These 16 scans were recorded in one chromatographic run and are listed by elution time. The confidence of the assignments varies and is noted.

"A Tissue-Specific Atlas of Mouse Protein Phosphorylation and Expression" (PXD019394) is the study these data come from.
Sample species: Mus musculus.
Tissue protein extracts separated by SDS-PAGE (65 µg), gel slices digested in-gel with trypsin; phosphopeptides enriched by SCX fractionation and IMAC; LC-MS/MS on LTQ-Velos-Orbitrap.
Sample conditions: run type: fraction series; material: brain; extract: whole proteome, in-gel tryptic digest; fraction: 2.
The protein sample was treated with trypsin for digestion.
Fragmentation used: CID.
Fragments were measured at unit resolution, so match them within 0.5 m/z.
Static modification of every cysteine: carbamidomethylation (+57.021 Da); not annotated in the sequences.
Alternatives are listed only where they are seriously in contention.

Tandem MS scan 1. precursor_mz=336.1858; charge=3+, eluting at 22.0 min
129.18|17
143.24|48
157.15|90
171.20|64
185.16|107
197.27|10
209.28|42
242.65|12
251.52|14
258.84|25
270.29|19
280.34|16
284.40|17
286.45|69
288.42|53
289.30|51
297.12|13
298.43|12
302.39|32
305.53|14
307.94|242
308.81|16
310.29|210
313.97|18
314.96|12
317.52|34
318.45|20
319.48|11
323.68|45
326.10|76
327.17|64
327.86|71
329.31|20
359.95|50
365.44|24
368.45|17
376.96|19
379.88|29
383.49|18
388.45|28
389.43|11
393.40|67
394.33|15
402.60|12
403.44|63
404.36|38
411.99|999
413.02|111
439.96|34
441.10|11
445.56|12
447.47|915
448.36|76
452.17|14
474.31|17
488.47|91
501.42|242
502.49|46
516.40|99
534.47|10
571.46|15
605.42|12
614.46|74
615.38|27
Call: LAAHPLN[+0.9840]NR (55%); LAAHPLNN[+0.9840]R (10%); anything else (35%)
Neutral mass: 1005.536 Da
Fragment assignments (best match): 157.15 [a2 or y1-H2O]; 185.16 [b2]; 302.39 [b6²⁺]; 307.94 [y5²⁺]; 359.95 [b7²⁺]; 393.40 [b4]; 394.33 [b4+i]; 411.99 [y7²⁺]; 447.47 [y8²⁺]; 614.46 [y5]; 615.38 [y5+i]

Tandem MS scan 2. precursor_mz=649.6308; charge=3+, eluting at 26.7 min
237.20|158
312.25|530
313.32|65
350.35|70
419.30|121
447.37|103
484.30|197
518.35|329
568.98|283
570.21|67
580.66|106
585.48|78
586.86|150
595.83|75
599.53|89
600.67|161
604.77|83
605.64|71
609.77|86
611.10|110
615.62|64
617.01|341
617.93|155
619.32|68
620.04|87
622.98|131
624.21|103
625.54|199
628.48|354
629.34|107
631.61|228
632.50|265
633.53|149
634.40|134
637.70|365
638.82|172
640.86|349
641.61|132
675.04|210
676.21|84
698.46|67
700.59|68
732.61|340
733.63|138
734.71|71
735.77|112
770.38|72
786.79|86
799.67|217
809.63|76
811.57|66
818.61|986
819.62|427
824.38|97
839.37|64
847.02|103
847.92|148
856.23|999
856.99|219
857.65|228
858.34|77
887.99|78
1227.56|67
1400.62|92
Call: VHLENM[+15.9949]GSHDIVDGN[+0.9840]HR (95%)
Chemical formula: C79H123N27O29S | Theoretical neutral mass: 1945.8701 Da | Precursor mass error: +0.3 ppm | Neutral mass: 1945.871 Da
Fragment assignments: 237.20 [b2]; 312.25 [y2]; 350.35 [b3]; 484.30 [y4]; 568.98 [b10²⁺]; 599.53 [y5]; 604.77 [y11²⁺]; 625.54 [b11²⁺]; 675.04 [b12²⁺]; 698.46 [y6]; 732.61 [b13²⁺]; 799.67 [y14²⁺]; 809.63 [b15-H2O²⁺]; 811.57 [y7]; 818.61 [b15²⁺]; 847.02 [y15-H2O²⁺]; 856.23 [y15²⁺]

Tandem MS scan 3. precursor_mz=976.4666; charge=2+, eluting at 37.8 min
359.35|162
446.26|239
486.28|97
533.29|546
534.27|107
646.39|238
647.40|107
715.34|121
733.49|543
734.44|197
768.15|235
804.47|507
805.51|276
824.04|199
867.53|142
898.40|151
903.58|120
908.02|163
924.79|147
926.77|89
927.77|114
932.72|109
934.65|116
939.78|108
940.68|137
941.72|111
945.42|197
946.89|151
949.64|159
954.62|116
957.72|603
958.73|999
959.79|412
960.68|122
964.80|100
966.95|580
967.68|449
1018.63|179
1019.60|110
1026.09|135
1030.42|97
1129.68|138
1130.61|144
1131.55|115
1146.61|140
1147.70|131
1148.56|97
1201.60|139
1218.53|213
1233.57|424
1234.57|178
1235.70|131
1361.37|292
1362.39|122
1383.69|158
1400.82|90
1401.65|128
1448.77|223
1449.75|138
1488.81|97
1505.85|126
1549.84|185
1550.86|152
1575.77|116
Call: QSSVTSQSQDVASLSSPSR selected as M+1 (55%); Q[+0.9840]SSVTSQSQDVASLSSPSR (25%); QSSVTSQ[+0.9840]SQDVASLSSPSR (5%); anything else (15%)
Taxon: Mus musculus | Neutral mass: 1950.919 Da (M+1 peak)
Fragment assignments (best match): 359.35 [y3]; 446.26 [y4]; 486.28 [b5-NH3]; 533.29 [y5]; 534.27 [y5+i]; 646.39 [y6]; 647.40 [y6+i]; 715.34 [y7-H2O]; 733.49 [y7]; 734.44 [y7+i]; 804.47 [y8]; 903.58 [y9]; 966.95 [precursor-H2O²⁺]; 1018.63 [y10]; 1019.60 [y10+i]; 1030.42 [b10-H2O]; 1129.68 [b11-H2O or y11-NH3]; 1130.61 [b11-NH3]; 1131.55 [b11-NH3+i]; 1146.61 [y11]; 1201.60 [b12-NH3]; 1218.53 [b12]; 1233.57 [y12]; 1234.57 [y12+i]; 1400.82 [b14-H2O]; 1401.65 [b14-NH3]; 1448.77 [y14]; 1449.75 [y14+i]; 1488.81 [b15-NH3]; 1505.85 [b15]; 1549.84 [y15]; 1550.86 [y15+i]; 1575.77 [b16-NH3]

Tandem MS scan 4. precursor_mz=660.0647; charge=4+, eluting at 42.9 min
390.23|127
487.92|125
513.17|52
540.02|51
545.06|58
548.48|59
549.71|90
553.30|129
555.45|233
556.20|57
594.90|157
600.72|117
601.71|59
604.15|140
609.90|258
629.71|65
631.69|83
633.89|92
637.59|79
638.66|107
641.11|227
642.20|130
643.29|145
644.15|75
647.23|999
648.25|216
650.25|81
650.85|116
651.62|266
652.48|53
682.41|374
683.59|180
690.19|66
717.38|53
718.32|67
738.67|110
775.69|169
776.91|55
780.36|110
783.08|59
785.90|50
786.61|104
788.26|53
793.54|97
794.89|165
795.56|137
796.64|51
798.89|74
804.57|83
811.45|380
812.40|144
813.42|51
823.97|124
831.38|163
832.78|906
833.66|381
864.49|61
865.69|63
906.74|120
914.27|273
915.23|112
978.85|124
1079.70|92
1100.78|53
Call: LLTQHEN[+0.9840]IKNEIDNYEEDYQK (45%); LLTQ[+0.9840]HENIKNEIDNYEEDYQK (20%); LLTQHENIKNEIDN[+0.9840]YEEDYQK (15%); LLTQHENIKN[+0.9840]EIDNYEEDYQK (10%)
Taxon: Mus musculus | Neutral mass: 2636.230 Da
Fragment assignments (best match): 487.92 [y7²⁺]; 540.02 [b9²⁺]; 545.06 [y8²⁺]; 553.30 [y4]; 609.90 [b15³⁺]; 682.41 [y5]; 683.59 [y5+i]; 775.69 [b13²⁺]; 780.36 [y12²⁺]; 804.57 [y19³⁺]; 811.45 [y6]; 812.40 [y6+i]; 831.38 [b20³⁺]; 832.78 [b14²⁺]; 914.27 [b15²⁺]; 978.85 [b16²⁺]; 1100.78 [b18²⁺]

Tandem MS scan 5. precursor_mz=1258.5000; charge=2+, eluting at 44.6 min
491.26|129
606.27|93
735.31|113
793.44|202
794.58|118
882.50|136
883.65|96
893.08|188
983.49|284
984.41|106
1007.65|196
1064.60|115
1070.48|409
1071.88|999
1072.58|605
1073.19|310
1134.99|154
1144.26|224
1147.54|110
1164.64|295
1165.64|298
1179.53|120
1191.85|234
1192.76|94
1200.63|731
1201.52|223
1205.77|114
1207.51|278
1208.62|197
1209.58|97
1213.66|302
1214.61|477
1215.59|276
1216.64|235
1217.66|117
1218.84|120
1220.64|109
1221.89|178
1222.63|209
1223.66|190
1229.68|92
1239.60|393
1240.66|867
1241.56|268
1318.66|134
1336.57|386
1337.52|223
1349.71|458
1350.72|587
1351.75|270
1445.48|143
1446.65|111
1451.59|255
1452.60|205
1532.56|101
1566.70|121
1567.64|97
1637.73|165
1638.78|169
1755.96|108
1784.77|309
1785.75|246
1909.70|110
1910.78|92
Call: DIGSENDFADDEHSTFEDNDSR selected as M+1 (99%)
Chemical formula: C101H143N29O47 | Theoretical neutral mass: 2513.9691 Da | Taxon: Mus musculus | Neutral mass: 2514.985 Da (M+1 peak)
Fragment assignments: 491.26 [y4]; 606.27 [y5]; 735.31 [y6]; 882.50 [y7]; 883.65 [y7+i]; 893.08 [y15²⁺]; 983.49 [y8]; 984.41 [y8+i]; 1007.65 [y17²⁺]; 1064.60 [b10]; 1070.48 [y9]; 1071.88 [y18²⁺]; 1134.99 [y20-H2O²⁺]; 1144.26 [y20²⁺]; 1179.53 [b11]; 1200.63 [y21²⁺]; 1207.51 [y10]; 1208.62 [y10+i]; 1336.57 [y11]; 1337.52 [y11+i]; 1445.48 [b13]; 1446.65 [b13+i]; 1451.59 [y12]; 1452.60 [y12+i]; 1532.56 [b14]; 1566.70 [y13]; 1567.64 [y13+i]; 1637.73 [y14]; 1638.78 [y14+i]; 1784.77 [y15]; 1785.75 [y15+i]; 1909.70 [b17]; 1910.78 [b17+i]

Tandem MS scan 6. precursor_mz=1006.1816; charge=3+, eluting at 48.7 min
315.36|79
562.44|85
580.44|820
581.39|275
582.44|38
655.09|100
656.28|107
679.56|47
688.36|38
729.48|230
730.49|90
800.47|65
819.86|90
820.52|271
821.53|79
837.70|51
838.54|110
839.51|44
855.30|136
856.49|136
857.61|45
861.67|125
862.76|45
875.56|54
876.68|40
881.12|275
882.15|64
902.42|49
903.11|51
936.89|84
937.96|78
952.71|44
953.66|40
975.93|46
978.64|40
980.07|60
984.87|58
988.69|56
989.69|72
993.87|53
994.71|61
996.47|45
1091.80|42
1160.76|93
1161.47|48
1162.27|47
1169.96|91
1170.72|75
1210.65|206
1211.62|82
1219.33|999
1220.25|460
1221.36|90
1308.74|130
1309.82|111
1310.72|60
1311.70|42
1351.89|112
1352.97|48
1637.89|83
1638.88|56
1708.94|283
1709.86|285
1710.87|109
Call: AALGSPAPATGASGQASELAPSTADSAVPPAPAK (90%)
Chemical formula: C129H210N36O47 | Theoretical neutral mass: 3015.5149 Da | Precursor mass error: +2.7 ppm | Taxon: Mus musculus | Neutral mass: 3015.523 Da | Specificity: one end was not made by the enzyme
Fragment assignments: 315.36 [y3]; 562.44 [y6-H2O]; 580.44 [y6]; 581.39 [y6+i]; 655.09 [y14²⁺ or b16²⁺]; 679.56 [y7]; 819.86 [b19²⁺]; 820.52 [y9-NH3 or b10-NH3]; 855.30 [y18²⁺ or b20²⁺]; 952.71 [y10]; 988.69 [b23-H2O²⁺]; 1160.76 [b27-H2O²⁺]; 1169.96 [b27²⁺]; 1219.33 [b28²⁺]; 1308.74 [y14 or b16]; 1351.89 [b31²⁺]; 1637.89 [b19]; 1638.88 [b19+i]; 1708.94 [y18 or b20]

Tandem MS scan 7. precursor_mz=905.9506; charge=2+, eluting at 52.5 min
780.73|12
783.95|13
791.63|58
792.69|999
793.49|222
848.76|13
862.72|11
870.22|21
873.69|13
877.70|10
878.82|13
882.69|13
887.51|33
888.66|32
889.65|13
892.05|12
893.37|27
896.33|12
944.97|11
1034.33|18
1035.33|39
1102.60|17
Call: not identified
Neutral mass: 1809.887 Da

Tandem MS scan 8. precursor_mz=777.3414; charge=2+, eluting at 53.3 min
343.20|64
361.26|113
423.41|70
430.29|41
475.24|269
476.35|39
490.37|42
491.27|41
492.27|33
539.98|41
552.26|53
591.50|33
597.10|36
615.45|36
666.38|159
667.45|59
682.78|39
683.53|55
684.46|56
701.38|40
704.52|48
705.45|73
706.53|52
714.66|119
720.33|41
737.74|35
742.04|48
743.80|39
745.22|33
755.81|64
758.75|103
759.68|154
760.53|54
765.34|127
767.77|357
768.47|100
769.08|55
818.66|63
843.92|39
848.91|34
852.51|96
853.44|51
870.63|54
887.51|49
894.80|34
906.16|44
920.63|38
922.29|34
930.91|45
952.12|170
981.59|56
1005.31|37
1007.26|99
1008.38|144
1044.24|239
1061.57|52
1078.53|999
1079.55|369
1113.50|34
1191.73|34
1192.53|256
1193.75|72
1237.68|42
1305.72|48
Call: CSLNPEWNETFR selected as M+1 (90%)
Chemical formula: C67H97N19O22S | Theoretical neutral mass: 1551.6776 Da | Taxon: Mus musculus | Neutral mass: 1552.668 Da (M+1 peak)
Fragment assignments: 343.20 [b3-H2O]; 361.26 [b3]; 423.41 [y3]; 475.24 [b4]; 476.35 [b4+i]; 552.26 [y4]; 666.38 [y5]; 667.45 [y5+i]; 684.46 [b6-NH3]; 701.38 [b6]; 767.77 [precursor-H2O²⁺]; 852.51 [y6]; 853.44 [y6+i]; 887.51 [b7]; 981.59 [y7]; 1061.57 [y8-NH3]; 1078.53 [y8]; 1079.55 [y8+i]; 1113.50 [b9-NH3]; 1192.53 [y9]; 1305.72 [y10]

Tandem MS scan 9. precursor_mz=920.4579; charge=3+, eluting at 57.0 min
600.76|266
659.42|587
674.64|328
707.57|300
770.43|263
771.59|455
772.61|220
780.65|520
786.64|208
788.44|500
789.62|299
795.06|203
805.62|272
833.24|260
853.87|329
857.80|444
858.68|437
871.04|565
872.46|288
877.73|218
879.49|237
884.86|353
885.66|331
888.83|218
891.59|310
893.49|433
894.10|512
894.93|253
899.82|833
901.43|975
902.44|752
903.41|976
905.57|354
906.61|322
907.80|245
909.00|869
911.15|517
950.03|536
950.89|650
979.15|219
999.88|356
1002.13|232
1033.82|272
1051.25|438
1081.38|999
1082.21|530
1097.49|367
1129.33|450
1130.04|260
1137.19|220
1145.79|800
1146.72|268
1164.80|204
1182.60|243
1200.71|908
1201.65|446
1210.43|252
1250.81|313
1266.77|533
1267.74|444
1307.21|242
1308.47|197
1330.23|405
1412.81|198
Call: LNNQEYVLAHTEM[+15.9949]PTTLEGAEAAIK (99%)
Chemical formula: C119H191N31O42S | Theoretical neutral mass: 2758.3484 Da | Precursor mass error: +1.3 ppm | Taxon: Mus musculus | Neutral mass: 2758.352 Da | Specificity: one end was not made by the enzyme
Fragment assignments: 600.76 [y12²⁺]; 659.42 [y7]; 674.64 [y13²⁺]; 770.43 [y8-H2O]; 780.65 [b13²⁺]; 788.44 [y8]; 857.80 [y16²⁺]; 879.49 [b15²⁺]; 893.49 [y17²⁺]; 901.43 [y9]; 950.03 [y18²⁺]; 999.88 [y19²⁺]; 1051.25 [b18²⁺]; 1081.38 [y20²⁺]; 1145.79 [y21²⁺]; 1182.60 [b10]; 1200.71 [y12]; 1201.65 [y12+i]; 1250.81 [b23²⁺]; 1266.77 [y23²⁺]; 1307.21 [b24²⁺]; 1412.81 [b12]

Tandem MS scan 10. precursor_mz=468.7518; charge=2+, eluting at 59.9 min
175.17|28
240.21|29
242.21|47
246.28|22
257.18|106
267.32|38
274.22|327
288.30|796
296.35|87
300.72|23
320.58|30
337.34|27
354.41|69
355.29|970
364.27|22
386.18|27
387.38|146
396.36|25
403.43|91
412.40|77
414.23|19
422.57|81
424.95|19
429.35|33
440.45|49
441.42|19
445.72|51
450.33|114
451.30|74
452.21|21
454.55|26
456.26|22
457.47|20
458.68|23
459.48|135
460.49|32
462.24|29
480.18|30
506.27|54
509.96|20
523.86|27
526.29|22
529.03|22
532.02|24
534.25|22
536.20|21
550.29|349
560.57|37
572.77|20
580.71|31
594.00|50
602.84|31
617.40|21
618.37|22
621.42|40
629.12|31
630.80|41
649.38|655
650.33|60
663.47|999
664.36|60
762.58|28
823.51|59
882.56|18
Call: ICIFDIR (99%)
Chemical formula: C42H69N11O11S | Theoretical neutral mass: 935.4899 Da | Precursor mass error: -0.9 ppm | Taxon: Mus musculus | Neutral mass: 935.489 Da | Specificity: one end was not made by the enzyme
Fragment assignments: 175.17 [y1]; 246.28 [a2]; 257.18 [b2-NH3]; 274.22 [b2]; 288.30 [y2]; 387.38 [b3]; 403.43 [y3 or y6-H2O²⁺]; 550.29 [y4]; 621.42 [a5]; 649.38 [b5]; 650.33 [b5+i]; 663.47 [y5]; 664.36 [y5+i]; 762.58 [b6]; 823.51 [y6]

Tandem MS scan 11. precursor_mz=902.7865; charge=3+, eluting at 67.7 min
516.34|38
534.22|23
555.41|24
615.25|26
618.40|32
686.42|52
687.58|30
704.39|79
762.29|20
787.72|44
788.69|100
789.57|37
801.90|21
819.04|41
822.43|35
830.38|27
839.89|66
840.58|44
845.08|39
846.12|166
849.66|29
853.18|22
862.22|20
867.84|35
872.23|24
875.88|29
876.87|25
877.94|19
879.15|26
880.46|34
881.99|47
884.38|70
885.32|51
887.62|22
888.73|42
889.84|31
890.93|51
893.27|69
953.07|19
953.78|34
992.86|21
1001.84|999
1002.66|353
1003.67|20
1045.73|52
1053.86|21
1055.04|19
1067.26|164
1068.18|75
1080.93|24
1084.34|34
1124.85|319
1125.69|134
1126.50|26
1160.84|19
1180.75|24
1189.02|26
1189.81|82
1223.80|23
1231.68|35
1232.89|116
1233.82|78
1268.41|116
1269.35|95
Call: AVASEDMPESLPEAEQLLQQHAAIK selected as M+1 (85%); anything else (15%)
Chemical formula: C116H189N31O41S | Theoretical neutral mass: 2704.3378 Da | Taxon: Mus musculus | Neutral mass: 2705.338 Da (M+1 peak)
Fragment assignments: 704.39 [b7]; 788.69 [y14²⁺]; 845.08 [y15²⁺]; 846.12 [y23³⁺]; 888.73 [y16²⁺]; 1001.84 [y18²⁺]; 1067.26 [y19²⁺]; 1124.85 [y20²⁺]; 1232.89 [y22²⁺]; 1268.41 [y23²⁺]

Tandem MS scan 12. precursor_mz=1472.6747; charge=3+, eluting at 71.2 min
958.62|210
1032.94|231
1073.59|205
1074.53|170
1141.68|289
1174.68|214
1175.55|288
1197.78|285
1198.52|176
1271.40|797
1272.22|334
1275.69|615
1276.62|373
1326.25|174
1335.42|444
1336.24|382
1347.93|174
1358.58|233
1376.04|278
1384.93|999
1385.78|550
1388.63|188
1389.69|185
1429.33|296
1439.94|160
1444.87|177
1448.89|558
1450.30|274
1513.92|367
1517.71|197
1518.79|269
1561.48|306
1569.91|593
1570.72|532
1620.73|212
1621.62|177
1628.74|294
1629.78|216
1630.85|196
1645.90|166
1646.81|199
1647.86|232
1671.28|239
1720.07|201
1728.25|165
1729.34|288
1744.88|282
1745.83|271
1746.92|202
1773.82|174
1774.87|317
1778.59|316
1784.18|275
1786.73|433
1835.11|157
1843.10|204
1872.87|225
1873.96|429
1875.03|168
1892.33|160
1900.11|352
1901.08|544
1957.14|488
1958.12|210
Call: KPQSYEDHIESQSEDQYSELFQVQ[+0.9840]EITTDDIDLEPEK selected as M+2 (25%); KPQSYEDHIESQSEDQYSELFQ[+0.9840]VQEITTDDIDLEPEK selected as M+2 (15%); KPQSYEDHIESQSEDQ[+0.9840]YSELFQVQEITTDDIDLEPEK selected as M+2 (15%); KPQSYEDHIESQ[+0.9840]SEDQYSELFQVQEITTDDIDLEPEK selected as M+2 (15%); anything else (30%)
Neutral mass: 4415.002 Da (M+2 peak)
Fragment assignments (best match): 958.62 [y8]; 1032.94 [b17²⁺]; 1073.59 [y9]; 1074.53 [y9+i]; 1174.68 [y10]; 1175.55 [y20²⁺]; 1197.78 [b20²⁺]; 1271.40 [b21²⁺]; 1275.69 [y11]; 1276.62 [y11+i]; 1326.25 [b22-H2O²⁺]; 1335.42 [b22²⁺]; 1384.93 [b23²⁺]; 1388.63 [y12]; 1389.69 [y12+i]; 1448.89 [b24²⁺]; 1513.92 [b25²⁺]; 1517.71 [y13]; 1620.73 [b27²⁺]; 1628.74 [y14-H2O]; 1629.78 [y14-H2O+i]; 1646.81 [y14]; 1647.86 [y14+i]; 1671.28 [b28²⁺]; 1773.82 [b15]; 1784.18 [y30²⁺]; 1786.73 [b30²⁺]; 1843.10 [b31²⁺]; 1873.96 [y16]; 1875.03 [y16+i]; 1900.11 [b32²⁺]; 1957.14 [b33²⁺]

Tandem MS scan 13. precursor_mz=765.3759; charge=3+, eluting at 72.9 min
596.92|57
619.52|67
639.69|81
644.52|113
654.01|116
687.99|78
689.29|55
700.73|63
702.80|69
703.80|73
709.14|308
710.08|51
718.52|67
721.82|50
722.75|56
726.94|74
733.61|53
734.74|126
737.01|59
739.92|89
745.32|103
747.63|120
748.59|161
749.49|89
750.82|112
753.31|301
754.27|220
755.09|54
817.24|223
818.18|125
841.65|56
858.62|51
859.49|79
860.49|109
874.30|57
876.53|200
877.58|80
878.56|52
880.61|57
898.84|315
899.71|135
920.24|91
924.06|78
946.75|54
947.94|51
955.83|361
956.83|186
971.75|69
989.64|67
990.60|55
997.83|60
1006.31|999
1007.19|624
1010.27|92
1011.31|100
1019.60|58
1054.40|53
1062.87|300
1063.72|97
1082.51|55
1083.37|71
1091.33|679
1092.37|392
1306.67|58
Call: no reliable match
Neutral mass: 2293.106 Da

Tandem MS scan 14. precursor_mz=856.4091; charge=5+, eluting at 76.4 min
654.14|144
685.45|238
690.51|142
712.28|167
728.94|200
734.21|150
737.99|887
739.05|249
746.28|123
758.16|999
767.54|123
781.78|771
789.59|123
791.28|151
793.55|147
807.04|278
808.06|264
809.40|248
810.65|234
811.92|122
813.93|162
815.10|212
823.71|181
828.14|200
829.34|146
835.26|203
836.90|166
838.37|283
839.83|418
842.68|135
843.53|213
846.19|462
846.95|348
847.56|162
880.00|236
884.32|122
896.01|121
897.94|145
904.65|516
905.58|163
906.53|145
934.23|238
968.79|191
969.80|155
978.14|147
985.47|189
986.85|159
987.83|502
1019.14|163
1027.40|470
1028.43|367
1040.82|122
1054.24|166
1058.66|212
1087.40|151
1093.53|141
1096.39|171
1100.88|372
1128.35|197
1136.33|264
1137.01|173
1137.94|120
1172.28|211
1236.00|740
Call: YLQ[+0.9840]TIVQHHLEPTTFEDFAAQVFSPAPYHHFPADADH (25%); YLQTIVQ[+0.9840]HHLEPTTFEDFAAQVFSPAPYHHFPADADH (25%); YLQTIVQHHLEPTTFEDFAAQVFSPAPYHHFPADADH selected as M+1 (20%); anything else (30%)
Neutral mass: 4277.009 Da
Fragment assignments (best match): 737.99 [y13²⁺]; 758.16 [b19³⁺]; 847.56 [b7]; 904.65 [y16²⁺]; 1027.40 [b17²⁺]; 1100.88 [b18²⁺]; 1172.28 [b20²⁺]; 1236.00 [b21²⁺]

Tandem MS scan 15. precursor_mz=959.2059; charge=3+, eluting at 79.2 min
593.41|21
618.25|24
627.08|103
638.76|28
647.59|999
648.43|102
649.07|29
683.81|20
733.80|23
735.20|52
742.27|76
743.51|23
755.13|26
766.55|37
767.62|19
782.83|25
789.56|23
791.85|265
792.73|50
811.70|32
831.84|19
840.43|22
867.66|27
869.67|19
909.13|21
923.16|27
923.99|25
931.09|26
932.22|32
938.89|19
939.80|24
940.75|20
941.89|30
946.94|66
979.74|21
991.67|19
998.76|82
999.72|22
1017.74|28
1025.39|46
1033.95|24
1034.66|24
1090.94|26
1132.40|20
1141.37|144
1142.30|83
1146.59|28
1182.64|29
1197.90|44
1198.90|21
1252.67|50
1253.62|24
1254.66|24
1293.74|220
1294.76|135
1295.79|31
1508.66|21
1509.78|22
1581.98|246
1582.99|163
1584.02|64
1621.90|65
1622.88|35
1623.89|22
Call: GIIDLSQ[+0.9840]VPHLPVLVPPTPGTPATAIDR (25%); anything else (75%)
Neutral mass: 2874.596 Da
Fragment assignments: 647.59 [y13²⁺]; 791.85 [b15²⁺]; 939.80 [b18²⁺]; 998.76 [y10]; 999.72 [y10+i]; 1025.39 [y20²⁺]; 1182.64 [y23²⁺]; 1293.74 [y13]; 1294.76 [y13+i]

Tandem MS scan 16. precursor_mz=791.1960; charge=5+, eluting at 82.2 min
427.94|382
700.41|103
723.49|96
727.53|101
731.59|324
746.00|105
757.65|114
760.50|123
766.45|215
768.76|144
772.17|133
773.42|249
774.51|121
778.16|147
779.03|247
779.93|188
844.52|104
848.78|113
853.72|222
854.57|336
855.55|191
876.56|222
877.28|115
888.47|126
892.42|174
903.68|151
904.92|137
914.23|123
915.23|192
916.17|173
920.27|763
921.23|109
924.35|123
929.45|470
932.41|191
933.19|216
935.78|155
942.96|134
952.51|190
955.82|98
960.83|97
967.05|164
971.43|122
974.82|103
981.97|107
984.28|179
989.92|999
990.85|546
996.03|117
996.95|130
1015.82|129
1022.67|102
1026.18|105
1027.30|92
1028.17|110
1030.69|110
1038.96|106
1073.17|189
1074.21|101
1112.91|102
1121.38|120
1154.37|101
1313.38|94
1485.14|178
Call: IIDCYLHDPLREEEVFNYIHNILSIPGHSAEEK selected as M+1 (65%); IIDCYLHDPLREEEVFN[+0.9840]YIHNILSIPGHSAEEK (20%); anything else (15%)
Taxon: Mus musculus | Neutral mass: 3950.944 Da (M+1 peak)
Fragment assignments (best match): 427.94 [y8²⁺]; 723.49 [y19³⁺]; 766.45 [y14²⁺ or y20³⁺]; 778.16 [b6]; 854.57 [y8]; 855.55 [y8+i]; 892.42 [b14²⁺]; 915.23 [b7]; 1015.82 [b16²⁺]; 1154.37 [b18²⁺]